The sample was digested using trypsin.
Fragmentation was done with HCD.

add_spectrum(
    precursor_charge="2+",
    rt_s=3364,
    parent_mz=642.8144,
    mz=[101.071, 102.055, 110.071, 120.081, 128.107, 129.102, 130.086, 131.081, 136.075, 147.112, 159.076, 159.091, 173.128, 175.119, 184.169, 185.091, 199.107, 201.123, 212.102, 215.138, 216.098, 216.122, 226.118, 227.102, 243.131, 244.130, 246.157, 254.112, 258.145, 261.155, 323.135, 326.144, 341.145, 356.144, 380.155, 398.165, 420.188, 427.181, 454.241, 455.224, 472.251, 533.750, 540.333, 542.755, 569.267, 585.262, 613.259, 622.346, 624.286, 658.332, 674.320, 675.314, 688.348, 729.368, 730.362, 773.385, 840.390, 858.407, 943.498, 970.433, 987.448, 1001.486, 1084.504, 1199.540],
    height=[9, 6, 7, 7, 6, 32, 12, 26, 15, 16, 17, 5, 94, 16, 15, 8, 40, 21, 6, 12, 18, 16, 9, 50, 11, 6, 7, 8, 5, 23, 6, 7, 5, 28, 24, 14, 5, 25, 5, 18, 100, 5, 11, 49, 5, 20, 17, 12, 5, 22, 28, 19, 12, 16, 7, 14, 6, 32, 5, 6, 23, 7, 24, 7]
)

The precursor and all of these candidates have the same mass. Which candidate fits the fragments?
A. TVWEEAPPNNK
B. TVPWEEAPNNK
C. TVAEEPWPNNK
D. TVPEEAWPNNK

D, sequence TVPEEAWPNNK.

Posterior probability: 99%
Identified fragments: y1 147.11 | y2 261.16 | y4 472.25 | y5 658.33 | y6 729.37 | y7 858.41 | y8 987.45 | y9 1084.50 | y9^2 542.76 | b2 201.12 | y1-H2O 129.10 | y1-NH3 130.09 | y2-NH3 244.13 | y4-H2O 454.24 | y4-NH3 455.22 | y7-H2O 840.39 | y8-NH3 970.43 | y9-H2O^2 533.75 | a2 173.13 | PE-CO internal 199.11 | PN internal 212.10 | PE internal 227.10 | PNN internal 326.14 | PEE internal 356.14 | PEEA internal 427.18 | PEEAW internal 613.26 | imm. E 102.06 | imm. W 159.09